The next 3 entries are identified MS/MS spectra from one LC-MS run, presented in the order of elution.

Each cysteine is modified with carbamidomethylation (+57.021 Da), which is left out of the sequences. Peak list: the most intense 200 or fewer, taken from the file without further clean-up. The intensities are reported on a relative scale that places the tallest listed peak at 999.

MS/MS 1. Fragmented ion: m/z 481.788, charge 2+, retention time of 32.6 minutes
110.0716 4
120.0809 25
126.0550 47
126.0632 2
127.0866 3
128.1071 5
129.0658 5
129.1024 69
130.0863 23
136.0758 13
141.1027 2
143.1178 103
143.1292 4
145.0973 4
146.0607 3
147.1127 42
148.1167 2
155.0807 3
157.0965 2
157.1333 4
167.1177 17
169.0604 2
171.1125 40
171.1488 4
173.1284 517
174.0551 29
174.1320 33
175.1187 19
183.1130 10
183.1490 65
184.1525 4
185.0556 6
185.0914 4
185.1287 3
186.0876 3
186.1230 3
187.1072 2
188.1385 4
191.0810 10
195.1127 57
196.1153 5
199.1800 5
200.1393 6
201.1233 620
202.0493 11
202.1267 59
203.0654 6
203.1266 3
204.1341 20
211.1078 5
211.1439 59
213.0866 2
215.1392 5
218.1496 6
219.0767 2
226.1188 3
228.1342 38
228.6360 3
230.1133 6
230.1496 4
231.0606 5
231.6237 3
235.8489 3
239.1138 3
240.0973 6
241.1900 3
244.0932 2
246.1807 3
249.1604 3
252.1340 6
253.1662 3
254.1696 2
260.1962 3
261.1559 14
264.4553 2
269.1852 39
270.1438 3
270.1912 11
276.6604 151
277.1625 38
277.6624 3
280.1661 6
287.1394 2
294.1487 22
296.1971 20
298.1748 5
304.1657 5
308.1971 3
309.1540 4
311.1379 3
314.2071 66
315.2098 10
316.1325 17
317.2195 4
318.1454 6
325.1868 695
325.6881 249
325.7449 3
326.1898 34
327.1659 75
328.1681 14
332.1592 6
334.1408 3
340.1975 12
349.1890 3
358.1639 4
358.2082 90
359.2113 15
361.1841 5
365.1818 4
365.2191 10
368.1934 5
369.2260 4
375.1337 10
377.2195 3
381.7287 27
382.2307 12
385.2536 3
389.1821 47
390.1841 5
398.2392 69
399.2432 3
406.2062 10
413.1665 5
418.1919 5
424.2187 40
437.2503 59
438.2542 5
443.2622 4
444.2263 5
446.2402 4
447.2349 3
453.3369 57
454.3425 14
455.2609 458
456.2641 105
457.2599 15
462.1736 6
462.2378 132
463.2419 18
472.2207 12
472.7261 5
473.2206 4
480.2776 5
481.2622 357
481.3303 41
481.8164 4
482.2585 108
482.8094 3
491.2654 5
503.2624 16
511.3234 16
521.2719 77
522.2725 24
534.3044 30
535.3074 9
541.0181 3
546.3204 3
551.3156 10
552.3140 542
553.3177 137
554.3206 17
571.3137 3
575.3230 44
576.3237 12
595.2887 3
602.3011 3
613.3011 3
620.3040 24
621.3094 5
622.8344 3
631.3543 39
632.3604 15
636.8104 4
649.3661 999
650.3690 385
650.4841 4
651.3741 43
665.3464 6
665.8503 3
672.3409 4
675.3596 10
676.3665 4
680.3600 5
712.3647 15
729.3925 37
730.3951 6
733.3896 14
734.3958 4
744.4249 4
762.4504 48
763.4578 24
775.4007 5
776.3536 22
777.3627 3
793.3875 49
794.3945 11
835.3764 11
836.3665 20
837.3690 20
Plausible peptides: {"SLLPPPPGGK": "99%"}
Interpreted peaks:
127.0866 → int(PG-CO)
129.1024 → y1-H2O+
130.0863 → y1-NH3+
147.1127 → y1+
148.1167 → y1+ 13C
155.0807 → int(PG)
167.1177 → int(PP-CO)
173.1284 → a2+
174.1320 → a2+ 13C
183.1130 → b2-H2O+
183.1490 → int(LP-CO)
184.1525 → int(LP-CO) 13C
186.1230 → y2-H2O+
187.1072 → y2-NH3+
195.1127 → int(PP)
196.1153 → int(PP) 13C
201.1233 → b2+
202.1267 → b2+ 13C
204.1341 → y2+
211.1439 → int(LP)
228.1342 → y5++
228.6360 → y5++ 13C
252.1340 → int(PPG)
261.1559 → y3+
276.6604 → y6++
277.1625 → y6++ 13C
277.6624 → y6++ 13C2
296.1971 → b3-H2O+
308.1971 → int(LPP)
309.1540 → int(PPGG)
314.2071 → b3+
315.2098 → b3+ 13C
325.1868 → y7++
325.6881 → y7++ 13C
326.1898 → y7++ 13C2
340.1975 → y4-H2O+
349.1890 → int(PPPG)
358.2082 → y4+
359.2113 → y4+ 13C
381.7287 → y8++
382.2307 → y8++ 13C
406.2062 → int(PPPGG)
446.2402 → int(PPPPG)
455.2609 → y5+
456.2641 → y5+ 13C
503.2624 → int(PPPPGG)
552.3140 → y6+
553.3177 → y6+ 13C
554.3206 → y6+ 13C2
649.3661 → y7+
650.3690 → y7+ 13C
651.3741 → y7+ 13C2
762.4504 → y8+
763.4578 → y8+ 13C

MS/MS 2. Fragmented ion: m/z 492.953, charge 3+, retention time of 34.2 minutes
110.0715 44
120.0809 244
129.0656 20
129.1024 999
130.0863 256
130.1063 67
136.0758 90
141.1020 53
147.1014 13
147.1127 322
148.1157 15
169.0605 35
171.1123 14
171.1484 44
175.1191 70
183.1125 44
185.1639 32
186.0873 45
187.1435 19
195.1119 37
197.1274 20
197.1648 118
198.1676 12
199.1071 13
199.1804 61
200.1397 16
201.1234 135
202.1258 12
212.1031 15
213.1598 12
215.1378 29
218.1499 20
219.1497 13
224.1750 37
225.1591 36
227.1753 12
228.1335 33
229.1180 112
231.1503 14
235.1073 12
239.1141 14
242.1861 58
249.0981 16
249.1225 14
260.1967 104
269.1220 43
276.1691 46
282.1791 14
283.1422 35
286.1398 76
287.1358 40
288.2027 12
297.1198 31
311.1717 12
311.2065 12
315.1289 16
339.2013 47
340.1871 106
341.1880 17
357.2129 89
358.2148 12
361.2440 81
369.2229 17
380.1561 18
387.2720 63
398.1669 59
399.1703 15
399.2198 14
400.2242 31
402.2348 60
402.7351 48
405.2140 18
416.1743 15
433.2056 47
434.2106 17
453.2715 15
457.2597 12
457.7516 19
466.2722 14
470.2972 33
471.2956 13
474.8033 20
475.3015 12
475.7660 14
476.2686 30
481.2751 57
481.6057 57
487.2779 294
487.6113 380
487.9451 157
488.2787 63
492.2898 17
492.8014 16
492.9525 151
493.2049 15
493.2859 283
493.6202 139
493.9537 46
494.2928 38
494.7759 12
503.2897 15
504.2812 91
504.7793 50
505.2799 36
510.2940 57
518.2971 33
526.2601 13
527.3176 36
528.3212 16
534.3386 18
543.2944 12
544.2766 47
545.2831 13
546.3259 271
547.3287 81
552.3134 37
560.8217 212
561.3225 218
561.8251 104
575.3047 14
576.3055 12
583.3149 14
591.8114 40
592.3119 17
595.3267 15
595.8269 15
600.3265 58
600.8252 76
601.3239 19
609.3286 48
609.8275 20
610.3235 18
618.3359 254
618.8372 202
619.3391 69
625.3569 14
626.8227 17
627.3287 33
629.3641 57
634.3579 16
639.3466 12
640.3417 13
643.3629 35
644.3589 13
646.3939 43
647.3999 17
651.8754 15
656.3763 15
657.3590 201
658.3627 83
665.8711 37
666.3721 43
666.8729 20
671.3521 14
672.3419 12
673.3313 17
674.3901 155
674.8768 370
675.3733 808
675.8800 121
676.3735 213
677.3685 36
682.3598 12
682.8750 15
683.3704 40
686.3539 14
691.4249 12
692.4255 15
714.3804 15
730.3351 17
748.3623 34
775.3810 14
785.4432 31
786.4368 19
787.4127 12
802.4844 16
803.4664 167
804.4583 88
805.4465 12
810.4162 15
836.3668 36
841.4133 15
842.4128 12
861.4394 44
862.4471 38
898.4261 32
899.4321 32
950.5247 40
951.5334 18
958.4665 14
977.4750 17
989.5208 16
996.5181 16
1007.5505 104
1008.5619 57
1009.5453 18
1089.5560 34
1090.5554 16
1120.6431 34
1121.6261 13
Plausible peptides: {"KLDLGFKEGQTIK": "99%"}
Interpreted peaks:
120.0809 → immonium F
129.1024 → y1-H2O+
130.0863 → y1-NH3+
130.1063 → y1-H2O+ 13C
147.1127 → y1+
148.1157 → y1+ 13C
171.1123 → int(LG)
186.0873 → int(GQ)
187.1435 → int(TI-CO)
197.1274 → int(TI-H2O)
201.1234 → int(LD-CO)
202.1258 → int(LD-CO) 13C
215.1378 → int(TI)
224.1750 → b2-H2O+
225.1591 → b2-NH3+
229.1180 → int(LD)
242.1861 → b2+
260.1967 → y2+
269.1220 → int(GQT-H2O)
276.1691 → int(FK)
286.1398 → int(DLG)
287.1358 → int(GQT)
297.1198 → int(EGQ-H2O)
315.1289 → int(EGQ)
339.2013 → b3-H2O+
340.1871 → b3-NH3+
341.1880 → b3-NH3+ 13C
357.2129 → b3+
358.2148 → b3+ 13C
361.2440 → y3+
402.2348 → y7++
402.7351 → y7++ 13C
405.2140 → int(FKE)
416.1743 → int(EGQT)
433.2056 → int(DLGF)
434.2106 → int(DLGF) 13C
453.2715 → b4-NH3+
457.2597 → b8-H2O++
457.7516 → b8-NH3++
470.2972 → b4+
471.2956 → y4-H2O+
475.7660 → y8++
487.2779 → parent-NH3+++
487.6113 → parent-NH3+++ 13C
487.9451 → parent-NH3+++ 13C2
488.2787 → parent-NH3+++ 13C3
492.9525 → parent+++
494.7759 → b9++
504.2812 → y9++
504.7793 → y9++ 13C
505.2799 → y9++ 13C2
510.2940 → b5-NH3+
527.3176 → b5+
528.3212 → b5+ 13C
546.3259 → y5+
547.3287 → y5+ 13C
552.3134 → y10-NH3++
560.8217 → y10++
561.3225 → y10++ 13C
561.8251 → y10++ 13C2
600.3265 → b11-H2O++
600.8252 → b11-H2O++ 13C
601.3239 → b11-H2O++ 13C2
609.3286 → b11++
609.8275 → b11++ 13C
610.3235 → b11++ 13C2
618.3359 → y11++
618.8372 → y11++ 13C
619.3391 → y11++ 13C2
646.3939 → a6+
647.3999 → a6+ 13C
656.3763 → b6-H2O+
657.3590 → b6-NH3+
658.3627 → b6-NH3+ 13C
665.8711 → b12++
666.3721 → b12++ 13C
666.8729 → b12++ 13C2
674.3901 → b6+
674.8768 → y12++
675.3733 → y6+
676.3735 → y6+ 13C
786.4368 → y7-NH3+
802.4844 → b7+
803.4664 → y7+
950.5247 → y8+
951.5334 → y8+ 13C
1007.5505 → y9+
1008.5619 → y9+ 13C
1120.6431 → y10+

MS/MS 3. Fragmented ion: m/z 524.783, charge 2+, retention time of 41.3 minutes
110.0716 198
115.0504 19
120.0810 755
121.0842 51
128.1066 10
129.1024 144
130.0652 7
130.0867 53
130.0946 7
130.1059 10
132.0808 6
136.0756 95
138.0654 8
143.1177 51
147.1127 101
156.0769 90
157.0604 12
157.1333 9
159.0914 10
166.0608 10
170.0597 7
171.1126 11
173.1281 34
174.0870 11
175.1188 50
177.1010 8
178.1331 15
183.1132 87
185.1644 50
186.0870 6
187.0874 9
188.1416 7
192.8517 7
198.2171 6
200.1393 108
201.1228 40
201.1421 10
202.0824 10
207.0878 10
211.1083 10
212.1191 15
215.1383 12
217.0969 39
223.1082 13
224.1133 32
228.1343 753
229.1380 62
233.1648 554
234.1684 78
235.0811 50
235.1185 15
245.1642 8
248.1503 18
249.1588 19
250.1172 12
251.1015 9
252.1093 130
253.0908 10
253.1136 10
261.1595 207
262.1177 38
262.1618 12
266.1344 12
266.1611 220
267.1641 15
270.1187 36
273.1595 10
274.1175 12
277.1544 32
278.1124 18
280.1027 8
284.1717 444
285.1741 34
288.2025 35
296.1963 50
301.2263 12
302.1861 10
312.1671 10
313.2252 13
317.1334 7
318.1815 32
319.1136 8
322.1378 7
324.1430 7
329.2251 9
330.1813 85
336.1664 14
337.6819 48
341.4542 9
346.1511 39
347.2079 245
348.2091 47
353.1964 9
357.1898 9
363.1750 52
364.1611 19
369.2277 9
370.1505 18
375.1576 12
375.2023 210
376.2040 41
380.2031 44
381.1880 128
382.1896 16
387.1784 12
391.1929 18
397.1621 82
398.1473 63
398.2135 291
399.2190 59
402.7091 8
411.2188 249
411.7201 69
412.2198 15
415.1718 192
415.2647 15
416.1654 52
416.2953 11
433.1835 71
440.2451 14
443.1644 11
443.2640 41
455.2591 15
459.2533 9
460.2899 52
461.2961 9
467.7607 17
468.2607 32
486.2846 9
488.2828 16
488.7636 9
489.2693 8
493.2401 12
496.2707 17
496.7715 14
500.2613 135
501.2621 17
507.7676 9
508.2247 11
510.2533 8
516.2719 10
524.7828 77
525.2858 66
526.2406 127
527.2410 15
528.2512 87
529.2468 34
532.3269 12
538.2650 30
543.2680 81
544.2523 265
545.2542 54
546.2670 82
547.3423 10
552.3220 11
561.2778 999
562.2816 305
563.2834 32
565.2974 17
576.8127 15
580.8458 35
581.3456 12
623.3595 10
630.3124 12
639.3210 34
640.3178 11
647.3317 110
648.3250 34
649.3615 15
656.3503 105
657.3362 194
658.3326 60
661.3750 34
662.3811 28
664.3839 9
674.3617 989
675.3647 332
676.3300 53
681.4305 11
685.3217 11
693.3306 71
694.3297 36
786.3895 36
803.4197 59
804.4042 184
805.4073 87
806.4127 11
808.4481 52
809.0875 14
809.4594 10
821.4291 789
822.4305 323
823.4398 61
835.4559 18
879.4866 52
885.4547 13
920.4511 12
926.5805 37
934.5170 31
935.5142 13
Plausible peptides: {"GGLFIYNHK": "99%"}
Interpreted peaks:
110.0716 → immonium H
115.0504 → b2+
120.0810 → immonium F
121.0842 → immonium F 13C
129.1024 → y1-H2O+
130.0867 → y1-NH3+
136.0756 → immonium Y
143.1177 → int(GL-CO)
147.1127 → y1+
171.1126 → int(GL)
200.1393 → a3+
201.1421 → a3+ 13C
224.1133 → int(NH-CO)
228.1343 → b3+
229.1380 → b3+ 13C
233.1648 → int(LF-CO)
234.1684 → int(LF-CO) 13C
249.1588 → int(IY-CO)
250.1172 → int(YN-CO)
252.1093 → int(NH)
253.1136 → int(NH) 13C
261.1595 → int(LF)
262.1618 → int(LF) 13C
266.1611 → y2-H2O+
267.1641 → y2-H2O+ 13C
277.1544 → int(IY)
278.1124 → int(YN)
284.1717 → y2+
285.1741 → y2+ 13C
318.1815 → int(GLF)
337.6819 → y5++
347.2079 → a4+
348.2091 → a4+ 13C
357.1898 → b4-H2O+
375.2023 → b4+
376.2040 → b4+ 13C
380.2031 → y3-H2O+
381.1880 → y3-NH3+
382.1896 → y3-NH3+ 13C
398.2135 → y3+
399.2190 → y3+ 13C
402.7091 → y6-NH3++
411.2188 → y6++
411.7201 → y6++ 13C
412.2198 → y6++ 13C2
415.1718 → int(YNH)
460.2899 → a5+
461.2961 → a5+ 13C
467.7607 → y7++
488.2828 → b5+
496.2707 → y8++
496.7715 → y8++ 13C
516.2719 → parent-NH3++
524.7828 → parent++
525.2858 → parent++ 13C
538.2650 → int(FIYN)
543.2680 → y4-H2O+
544.2523 → y4-NH3+
545.2542 → y4-NH3+ 13C
561.2778 → y4+
562.2816 → y4+ 13C
563.2834 → y4+ 13C2
657.3362 → y5-NH3+
674.3617 → y5+
675.3647 → y5+ 13C
804.4042 → y6-NH3+
805.4073 → y6-NH3+ 13C
806.4127 → y6-NH3+ 13C2
821.4291 → y6+
822.4305 → y6+ 13C
823.4398 → y6+ 13C2
934.5170 → y7+
935.5142 → y7+ 13C

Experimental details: Organism: Homo sapiens. Fragmentation by HCD.